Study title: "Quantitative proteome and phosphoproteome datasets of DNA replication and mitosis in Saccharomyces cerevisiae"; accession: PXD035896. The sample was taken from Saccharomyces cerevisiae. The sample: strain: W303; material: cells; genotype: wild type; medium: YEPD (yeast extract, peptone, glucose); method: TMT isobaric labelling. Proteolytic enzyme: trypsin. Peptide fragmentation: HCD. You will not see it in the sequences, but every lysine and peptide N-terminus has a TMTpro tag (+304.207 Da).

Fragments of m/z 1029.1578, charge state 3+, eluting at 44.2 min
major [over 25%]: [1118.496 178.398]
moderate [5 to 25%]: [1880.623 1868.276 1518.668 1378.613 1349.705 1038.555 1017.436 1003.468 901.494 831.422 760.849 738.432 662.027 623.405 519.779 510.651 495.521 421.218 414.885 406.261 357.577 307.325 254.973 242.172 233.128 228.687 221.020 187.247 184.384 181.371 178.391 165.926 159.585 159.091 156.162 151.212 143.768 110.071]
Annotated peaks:
- y3 +ATK, 623.41
- y4 +D, 738.43
- y5 +Y, 901.49
- y6 +H, 1038.56
- y6^2, 519.78
- y9 +PDV, 1349.71
- b1 +T, 406.26
- b4 +FYD, 831.42
- b6 +GD, 1003.47
- b7 +D, 1118.50
- b9 +PY, 1378.61
- imm(H), 110.07
- imm(W), 159.09
Leading candidate: TFYDGDDPYWTAPDVHYDATK, secure
Mods: only the fixed ones
Molecular formula: C130[13C]14H199N27[15N]4O44
Calculated monoisotopic mass: 3084.4638 Da
Error: -4.0 ppm
Bonds covered: 10 of 20
From protein: Beta-glucan synthesis-associated protein KRE6 (KRE6, P32486)
Location: 340-360
Neutral mass: 3084.452 Da